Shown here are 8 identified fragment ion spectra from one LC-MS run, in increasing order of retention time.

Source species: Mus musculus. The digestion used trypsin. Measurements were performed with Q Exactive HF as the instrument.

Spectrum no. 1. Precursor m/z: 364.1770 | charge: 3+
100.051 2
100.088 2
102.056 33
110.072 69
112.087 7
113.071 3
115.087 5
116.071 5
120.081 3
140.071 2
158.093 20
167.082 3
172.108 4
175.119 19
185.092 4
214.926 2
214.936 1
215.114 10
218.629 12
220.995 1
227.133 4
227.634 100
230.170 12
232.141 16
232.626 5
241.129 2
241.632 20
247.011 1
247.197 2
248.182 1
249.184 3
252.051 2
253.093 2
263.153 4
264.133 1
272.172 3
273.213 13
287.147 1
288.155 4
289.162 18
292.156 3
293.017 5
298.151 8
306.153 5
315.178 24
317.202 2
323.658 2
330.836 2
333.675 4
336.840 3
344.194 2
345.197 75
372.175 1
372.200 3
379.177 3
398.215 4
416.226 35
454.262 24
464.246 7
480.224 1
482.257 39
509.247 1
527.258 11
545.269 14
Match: [+229.1629]-DHETM[+15.9949]GR
Estimated confidence: almost certain, 99%
Molecular formula: C40[13C]4H72N13[15N]O16S; Taxon: Mus musculus; Measured neutral mass: 1089.509 Da
Peak identities:
100.051 2 ?
100.088 2 ?
102.056 33 immonium E
110.072 69 immonium H
112.087 7 immonium R-17
113.071 3 ?
115.087 5 ?
116.071 5 ?
120.081 3 ?
140.071 2 ?
158.093 20 y1-17
167.082 3 ?
172.108 4 ?
175.119 19 y1
185.092 4 ?
214.926 2 ?
214.936 1 ?
215.114 10 y2-17
218.629 12 ?
220.995 1 ?
227.133 4 ?
227.634 100 ?
230.170 12 cleaved tag
232.141 16 y2
232.626 5 b2-18^2+
241.129 2 ?
241.632 20 b2^2+
247.011 1 ?
247.197 2 ?
248.182 1 ?
249.184 3 ?
252.051 2 ?
253.093 2 ?
263.153 4 ?
264.133 1 ?
272.172 3 ?
273.213 13 ?
287.147 1 ?
288.155 4 ?
289.162 18 ?
292.156 3 ?
293.017 5 ?
298.151 8 ?
306.153 5 b3^2+
315.178 24 y3-64
317.202 2 a1
323.658 2 ?
330.836 2 ?
333.675 4 ?
336.840 3 ?
344.194 2 ?
345.197 75 b1
372.175 1 ?
372.200 3 ?
379.177 3 y3
398.215 4 ?
416.226 35 y4-64
454.262 24 a2
464.246 7 b2-18
480.224 1 y4
482.257 39 b2
509.247 1 ?
527.258 11 ?
545.269 14 y5-64

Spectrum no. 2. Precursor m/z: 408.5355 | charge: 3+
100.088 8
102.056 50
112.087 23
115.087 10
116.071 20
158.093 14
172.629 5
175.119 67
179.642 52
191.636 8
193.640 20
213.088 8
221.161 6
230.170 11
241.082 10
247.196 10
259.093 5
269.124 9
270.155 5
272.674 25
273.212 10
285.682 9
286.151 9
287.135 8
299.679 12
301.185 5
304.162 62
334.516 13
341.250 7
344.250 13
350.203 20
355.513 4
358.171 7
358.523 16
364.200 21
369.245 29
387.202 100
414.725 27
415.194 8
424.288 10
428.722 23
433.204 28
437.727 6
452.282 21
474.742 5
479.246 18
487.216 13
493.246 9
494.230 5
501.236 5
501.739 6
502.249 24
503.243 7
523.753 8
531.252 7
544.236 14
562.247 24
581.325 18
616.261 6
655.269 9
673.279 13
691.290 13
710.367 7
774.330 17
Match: [+229.1629]-RM[+15.9949]EEEER
Estimated confidence: almost certain, 99%
Molecular formula: C45[13C]4H83N14[15N]O19S; Taxon: Mus musculus; Measured neutral mass: 1222.585 Da
Peak identities:
100.088 8 ?
102.056 50 immonium E
112.087 23 immonium R-17
115.087 10 ?
116.071 20 ?
158.093 14 y1-17
172.629 5 ?
175.119 67 y1
179.642 52 ?
191.636 8 ?
193.640 20 b1^2+
213.088 8 ?
221.161 6 ?
230.170 11 cleaved tag
241.082 10 ?
247.196 10 ?
259.093 5 ?
269.124 9 ?
270.155 5 ?
272.674 25 ?
273.212 10 ?
285.682 9 ?
286.151 9 y2-18
287.135 8 y2-17
299.679 12 ?
301.185 5 ?
304.162 62 y2
334.516 13 ?
341.250 7 ?
344.250 13 ?
350.203 20 ?
355.513 4 ?
358.171 7 ?
358.523 16 ?
364.200 21 ?
369.245 29 ?
387.202 100 prec-64^3+
414.725 27 ?
415.194 8 y3-18
424.288 10 ?
428.722 23 ?
433.204 28 y3
437.727 6 ?
452.282 21 ?
474.742 5 ?
479.246 18 ?
487.216 13 ?
493.246 9 ?
494.230 5 ?
501.236 5 ?
501.739 6 ?
502.249 24 ?
503.243 7 ?
523.753 8 ?
531.252 7 ?
544.236 14 y4-18
562.247 24 y4
581.325 18 ?
616.261 6 ?
655.269 9 ?
673.279 13 y5-18
691.290 13 y5
710.367 7 ?
774.330 17 y6-64

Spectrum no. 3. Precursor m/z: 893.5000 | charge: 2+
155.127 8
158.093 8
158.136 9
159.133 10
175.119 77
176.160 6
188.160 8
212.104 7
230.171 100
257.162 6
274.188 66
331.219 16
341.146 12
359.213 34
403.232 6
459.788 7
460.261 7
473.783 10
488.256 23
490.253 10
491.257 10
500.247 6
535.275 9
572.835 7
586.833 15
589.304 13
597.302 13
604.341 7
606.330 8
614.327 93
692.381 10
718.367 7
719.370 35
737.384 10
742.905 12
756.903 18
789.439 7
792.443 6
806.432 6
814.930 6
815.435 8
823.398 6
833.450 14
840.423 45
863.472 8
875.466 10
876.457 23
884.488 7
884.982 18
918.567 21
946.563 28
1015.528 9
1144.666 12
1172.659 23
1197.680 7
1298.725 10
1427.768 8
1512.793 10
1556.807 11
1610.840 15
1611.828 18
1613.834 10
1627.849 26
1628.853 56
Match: [+229.1629]-EETK[+229.1629]PEPNEVR
Estimated confidence: highly likely, 90%
Molecular formula: C71[13C]8H130N18[15N]2O26; Taxon: Mus musculus; Measured neutral mass: 1784.985 Da
Peak identities:
155.127 8 ?
158.093 8 y1-17
158.136 9 ?
159.133 10 ?
175.119 77 y1
176.160 6 ?
188.160 8 ?
212.104 7 internal-PN
230.171 100 cleaved tag
257.162 6 y2-17
274.188 66 y2
331.219 16 a1
341.146 12 internal-EPN
359.213 34 b1
403.232 6 y3
459.788 7 ?
460.261 7 a2
473.783 10 ?
488.256 23 b2
490.253 10 ?
491.257 10 ?
500.247 6 y4-17
535.275 9 ?
572.835 7 ?
586.833 15 b6^2+
589.304 13 b3
597.302 13 y5-17
604.341 7 ?
606.330 8 ?
614.327 93 y5
692.381 10 b8^2+
718.367 7 ?
719.370 35 ?
737.384 10 ?
742.905 12 ?
756.903 18 b9^2+
789.439 7 ?
792.443 6 ?
806.432 6 b10^2+
814.930 6 ?
815.435 8 ?
823.398 6 y7-17
833.450 14 ?
840.423 45 y7
863.472 8 ?
875.466 10 ?
876.457 23 ?
884.488 7 prec-18^2+
884.982 18 prec-17^2+
918.567 21 a4
946.563 28 b4
1015.528 9 ?
1144.666 12 a6
1172.659 23 b6
1197.680 7 y8
1298.725 10 y9
1427.768 8 y10
1512.793 10 b9
1556.807 11 ?
1610.840 15 ?
1611.828 18 ?
1613.834 10 ?
1627.849 26 ?
1628.853 56 ?

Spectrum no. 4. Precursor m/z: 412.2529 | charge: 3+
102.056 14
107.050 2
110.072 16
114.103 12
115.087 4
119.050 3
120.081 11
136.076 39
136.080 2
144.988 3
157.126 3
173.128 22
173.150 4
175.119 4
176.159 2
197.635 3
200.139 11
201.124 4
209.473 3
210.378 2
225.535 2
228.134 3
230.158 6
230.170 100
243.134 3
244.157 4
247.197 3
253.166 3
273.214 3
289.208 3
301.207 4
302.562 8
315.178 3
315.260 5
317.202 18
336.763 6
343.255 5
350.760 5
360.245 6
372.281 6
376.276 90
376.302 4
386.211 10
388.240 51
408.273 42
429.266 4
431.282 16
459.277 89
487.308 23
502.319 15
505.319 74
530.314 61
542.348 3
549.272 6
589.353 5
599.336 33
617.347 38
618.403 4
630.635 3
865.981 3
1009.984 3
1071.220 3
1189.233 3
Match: [+229.1629]-SAAASLEK[+229.1629]
Estimated confidence: almost certain, 99%
Molecular formula: C48[13C]8H97N11[15N]2O17; Taxon: Mus musculus; Measured neutral mass: 1233.737 Da
Peak identities:
102.056 14 immonium E
107.050 2 ?
110.072 16 ?
114.103 12 ?
115.087 4 ?
119.050 3 ?
120.081 11 ?
136.076 39 ?
136.080 2 ?
144.988 3 ?
157.126 3 ?
173.128 22 internal-SL-28
173.150 4 ?
175.119 4 ?
176.159 2 ?
197.635 3 ?
200.139 11 ?
201.124 4 internal-SL
209.473 3 ?
210.378 2 ?
225.535 2 ?
228.134 3 ?
230.158 6 ?
230.170 100 cleaved tag
243.134 3 internal-LE
244.157 4 y2-18^2+
247.197 3 ?
253.166 3 y2^2+
273.214 3 ?
289.208 3 a1
301.207 4 ?
302.562 8 ?
315.178 3 ?
315.260 5 ?
317.202 18 b1
336.763 6 ?
343.255 5 ?
350.760 5 ?
360.245 6 a2
372.281 6 ?
376.276 90 y1
376.302 4 ?
386.211 10 ?
388.240 51 b2
408.273 42 ?
429.266 4 ?
431.282 16 a3
459.277 89 b3
487.308 23 y2-18
502.319 15 a4
505.319 74 y2
530.314 61 b4
542.348 3 ?
549.272 6 ?
589.353 5 a5
599.336 33 b5-18
617.347 38 b5
618.403 4 y3
630.635 3 ?
865.981 3 ?
1009.984 3 ?
1071.220 3 ?
1189.233 3 ?

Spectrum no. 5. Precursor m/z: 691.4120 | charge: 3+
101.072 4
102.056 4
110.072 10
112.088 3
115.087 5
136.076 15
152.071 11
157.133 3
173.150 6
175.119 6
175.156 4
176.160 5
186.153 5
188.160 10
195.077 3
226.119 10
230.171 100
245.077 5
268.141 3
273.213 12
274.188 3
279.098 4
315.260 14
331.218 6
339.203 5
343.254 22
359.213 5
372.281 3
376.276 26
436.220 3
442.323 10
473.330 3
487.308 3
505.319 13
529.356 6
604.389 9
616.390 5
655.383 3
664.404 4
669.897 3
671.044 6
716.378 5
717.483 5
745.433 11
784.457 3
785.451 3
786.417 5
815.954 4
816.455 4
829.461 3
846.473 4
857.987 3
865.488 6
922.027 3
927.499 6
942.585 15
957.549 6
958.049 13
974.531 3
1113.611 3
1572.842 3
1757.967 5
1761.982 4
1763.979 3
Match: [+229.1629]-LVSSETQRPQLVEK[+229.1629]
Estimated confidence: almost certain, 99%
Molecular formula: C85[13C]8H160N22[15N]2O28; Taxon: Mus musculus; Measured neutral mass: 2071.214 Da
Peak identities:
101.072 4 immonium Q
102.056 4 immonium E
110.072 10 ?
112.088 3 immonium R-17
115.087 5 ?
136.076 15 ?
152.071 11 ?
157.133 3 ?
173.150 6 ?
175.119 6 ?
175.156 4 ?
176.160 5 ?
186.153 5 ?
188.160 10 ?
195.077 3 ?
226.119 10 ?
230.171 100 cleaved tag
245.077 5 ?
268.141 3 ?
273.213 12 ?
274.188 3 ?
279.098 4 ?
315.260 14 a1
331.218 6 ?
339.203 5 internal-PQL
343.254 22 b1
359.213 5 ?
372.281 3 ?
376.276 26 y1
436.220 3 ?
442.323 10 b2
473.330 3 ?
487.308 3 y2-18
505.319 13 y2
529.356 6 b3
604.389 9 y3
616.390 5 b4
655.383 3 ?
664.404 4 y9^2+
669.897 3 ?
671.044 6 ?
716.378 5 ?
717.483 5 ?
745.433 11 b5
784.457 3 b12^2+
785.451 3 ?
786.417 5 ?
815.954 4 y12^2+
816.455 4 y12^2+ 13C
829.461 3 ?
846.473 4 b6
857.987 3 ?
865.488 6 y13^2+
922.027 3 ?
927.499 6 ?
942.585 15 y6
957.549 6 ?
958.049 13 ?
974.531 3 b7
1113.611 3 b8-17
1572.842 3 ?
1757.967 5 ?
1761.982 4 ?
1763.979 3 ?

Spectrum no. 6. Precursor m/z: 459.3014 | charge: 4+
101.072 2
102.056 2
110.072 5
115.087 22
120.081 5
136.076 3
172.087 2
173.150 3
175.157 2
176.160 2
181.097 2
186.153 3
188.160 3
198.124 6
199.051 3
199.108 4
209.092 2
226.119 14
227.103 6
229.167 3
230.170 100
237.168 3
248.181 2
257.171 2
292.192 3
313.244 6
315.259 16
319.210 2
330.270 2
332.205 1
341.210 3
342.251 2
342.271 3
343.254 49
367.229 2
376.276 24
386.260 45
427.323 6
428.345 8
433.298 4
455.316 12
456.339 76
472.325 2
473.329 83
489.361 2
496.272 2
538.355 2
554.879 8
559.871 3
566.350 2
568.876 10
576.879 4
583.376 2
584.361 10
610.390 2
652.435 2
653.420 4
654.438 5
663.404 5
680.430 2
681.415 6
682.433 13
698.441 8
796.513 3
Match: [+229.1629]-LLPEPK[+229.1629]PQPK[+229.1629]
Estimated confidence: almost certain, 99%
Molecular formula: C78[13C]12H151N16[15N]3O20; Taxon: Mus musculus; Measured neutral mass: 1833.176 Da
Peak identities:
101.072 2 immonium Q
102.056 2 immonium E
110.072 5 ?
115.087 22 ?
120.081 5 ?
136.076 3 ?
172.087 2 ?
173.150 3 ?
175.157 2 ?
176.160 2 ?
181.097 2 ?
186.153 3 ?
188.160 3 ?
198.124 6 internal-PQ-28
199.051 3 ?
199.108 4 internal-PE-28
209.092 2 internal-PE-18
226.119 14 internal-PQ
227.103 6 internal-PE
229.167 3 ?
230.170 100 cleaved tag
237.168 3 y2^2+
248.181 2 ?
257.171 2 ?
292.192 3 ?
313.244 6 ?
315.259 16 a1
319.210 2 ?
330.270 2 ?
332.205 1 ?
341.210 3 y4-17^2+
342.251 2 ?
342.271 3 ?
343.254 49 b1
367.229 2 ?
376.276 24 y1
386.260 45 ?
427.323 6 ?
428.345 8 a2
433.298 4 ?
455.316 12 y2-18
456.339 76 b2
472.325 2 ?
473.329 83 y2
489.361 2 ?
496.272 2 ?
538.355 2 ?
554.879 8 ?
559.871 3 b6-18^2+
566.350 2 ?
568.876 10 b6^2+
576.879 4 y6^2+
583.376 2 y3-18
584.361 10 y3-17
610.390 2 ?
652.435 2 ?
653.420 4 ?
654.438 5 a4
663.404 5 ?
680.430 2 y4-18
681.415 6 y4-17
682.433 13 b4
698.441 8 y4
796.513 3 ?

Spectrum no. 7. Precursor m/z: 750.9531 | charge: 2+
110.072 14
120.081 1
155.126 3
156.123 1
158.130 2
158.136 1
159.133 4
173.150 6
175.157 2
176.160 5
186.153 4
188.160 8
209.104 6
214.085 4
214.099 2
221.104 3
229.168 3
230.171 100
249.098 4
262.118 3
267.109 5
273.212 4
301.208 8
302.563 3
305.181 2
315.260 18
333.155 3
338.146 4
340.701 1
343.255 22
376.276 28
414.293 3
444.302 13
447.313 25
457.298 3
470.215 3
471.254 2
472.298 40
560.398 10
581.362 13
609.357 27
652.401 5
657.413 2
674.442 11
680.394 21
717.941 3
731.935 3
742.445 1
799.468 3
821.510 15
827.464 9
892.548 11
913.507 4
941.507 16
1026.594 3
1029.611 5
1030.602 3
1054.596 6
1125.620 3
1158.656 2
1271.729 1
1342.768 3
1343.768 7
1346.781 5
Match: [+229.1629]-LEHAFNIAK[+229.1629]
Estimated confidence: almost certain, 99%
Molecular formula: C64[13C]8H115N15[15N]2O17; Taxon: Mus musculus; Measured neutral mass: 1499.892 Da
Peak identities:
110.072 14 immonium H
120.081 1 immonium F
155.126 3 ?
156.123 1 ?
158.130 2 ?
158.136 1 ?
159.133 4 ?
173.150 6 ?
175.157 2 ?
176.160 5 ?
186.153 4 ?
188.160 8 ?
209.104 6 internal-HA
214.085 4 ?
214.099 2 ?
221.104 3 ?
229.168 3 ?
230.171 100 cleaved tag
249.098 4 internal-EH-18
262.118 3 internal-FN
267.109 5 internal-EH
273.212 4 ?
301.208 8 ?
302.563 3 ?
305.181 2 ?
315.260 18 a1
333.155 3 internal-AFN
338.146 4 internal-EHA
340.701 1 b4^2+
343.255 22 b1
376.276 28 y1
414.293 3 ?
444.302 13 a2
447.313 25 y2
457.298 3 ?
470.215 3 internal-HAFN
471.254 2 b6^2+
472.298 40 b2
560.398 10 y3
581.362 13 a3
609.357 27 b3
652.401 5 a4
657.413 2 y4-17
674.442 11 y4
680.394 21 b4
717.941 3 ?
731.935 3 ?
742.445 1 prec-17^2+
799.468 3 a5
821.510 15 y5
827.464 9 b5
892.548 11 y6
913.507 4 a6
941.507 16 b6
1026.594 3 a7
1029.611 5 y7
1030.602 3 ?
1054.596 6 b7
1125.620 3 b8
1158.656 2 y8
1271.729 1 ?
1342.768 3 ?
1343.768 7 ?
1346.781 5 ?

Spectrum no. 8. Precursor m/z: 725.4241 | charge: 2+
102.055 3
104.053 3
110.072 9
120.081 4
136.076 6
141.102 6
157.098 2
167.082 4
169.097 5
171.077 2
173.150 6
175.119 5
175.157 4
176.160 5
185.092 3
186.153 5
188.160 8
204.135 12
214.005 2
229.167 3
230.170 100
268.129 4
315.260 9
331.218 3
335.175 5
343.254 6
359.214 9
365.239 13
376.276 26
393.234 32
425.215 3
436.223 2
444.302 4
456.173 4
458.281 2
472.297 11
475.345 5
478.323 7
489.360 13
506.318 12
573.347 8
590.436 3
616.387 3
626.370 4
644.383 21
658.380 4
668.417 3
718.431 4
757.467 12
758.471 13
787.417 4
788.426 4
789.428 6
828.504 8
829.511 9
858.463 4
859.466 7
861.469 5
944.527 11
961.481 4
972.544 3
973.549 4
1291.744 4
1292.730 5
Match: [+229.1629]-YLPENDLK[+229.1629]
Estimated confidence: almost certain, 99%
Molecular formula: C61[13C]8H110N12[15N]2O19; Taxon: Mus musculus; Measured neutral mass: 1448.834 Da
Peak identities:
102.055 3 immonium E
104.053 3 ?
110.072 9 ?
120.081 4 ?
136.076 6 immonium Y
141.102 6 ?
157.098 2 ?
167.082 4 ?
169.097 5 ?
171.077 2 ?
173.150 6 ?
175.119 5 ?
175.157 4 ?
176.160 5 ?
185.092 3 ?
186.153 5 ?
188.160 8 ?
204.135 12 ?
214.005 2 ?
229.167 3 ?
230.170 100 cleaved tag
268.129 4 ?
315.260 9 ?
331.218 3 ?
335.175 5 ?
343.254 6 ?
359.214 9 ?
365.239 13 a1
376.276 26 y1
393.234 32 b1
425.215 3 ?
436.223 2 ?
444.302 4 ?
456.173 4 internal-PEND
458.281 2 ?
472.297 11 ?
475.345 5 ?
478.323 7 a2
489.360 13 y2
506.318 12 b2
573.347 8 ?
590.436 3 ?
616.387 3 ?
626.370 4 ?
644.383 21 ?
658.380 4 ?
668.417 3 ?
718.431 4 y4
757.467 12 ?
758.471 13 ?
787.417 4 ?
788.426 4 ?
789.428 6 ?
828.504 8 ?
829.511 9 ?
858.463 4 ?
859.466 7 ?
861.469 5 ?
944.527 11 y6
961.481 4 b6
972.544 3 ?
973.549 4 ?
1291.744 4 ?
1292.730 5 ?